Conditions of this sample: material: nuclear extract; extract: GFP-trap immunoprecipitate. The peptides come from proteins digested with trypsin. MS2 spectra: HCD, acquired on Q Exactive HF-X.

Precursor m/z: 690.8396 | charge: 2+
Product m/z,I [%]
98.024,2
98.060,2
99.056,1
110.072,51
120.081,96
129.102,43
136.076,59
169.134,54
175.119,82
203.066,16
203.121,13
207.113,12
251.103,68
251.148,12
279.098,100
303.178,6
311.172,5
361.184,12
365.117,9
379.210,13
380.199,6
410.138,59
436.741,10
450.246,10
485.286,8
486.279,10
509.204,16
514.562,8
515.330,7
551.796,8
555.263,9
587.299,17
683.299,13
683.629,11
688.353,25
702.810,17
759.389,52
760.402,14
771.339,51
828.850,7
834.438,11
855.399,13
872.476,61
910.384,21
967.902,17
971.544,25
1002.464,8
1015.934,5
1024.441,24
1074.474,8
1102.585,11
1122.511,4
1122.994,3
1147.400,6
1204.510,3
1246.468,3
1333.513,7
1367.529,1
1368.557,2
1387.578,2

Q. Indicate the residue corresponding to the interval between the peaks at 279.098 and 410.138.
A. The step is 131.040; methionine (M) has residue mass 131.040 and matches it.

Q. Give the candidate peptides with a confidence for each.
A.
  DYMVLATHFQR (99%)

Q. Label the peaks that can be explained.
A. b2 at 279.098, Imm-F at 120.081, y1 at 175.119, a2 at 251.103, y7 at 872.476, b3 at 410.138, Imm-Y at 136.076, y6 at 759.389, Imm-H at 110.072, y8 at 971.544, y5 at 688.353, b4 at 509.204, y9 at 1102.585, y7^2 at 436.741, y3 at 450.246, y8^2 at 486.279, y9^2 at 551.796, y6^2 at 380.199, y2 at 303.178

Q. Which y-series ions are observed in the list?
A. y1, y2, y3, y5, y6, y7, y8 and y9.

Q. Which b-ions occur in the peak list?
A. b2, b3 and b4.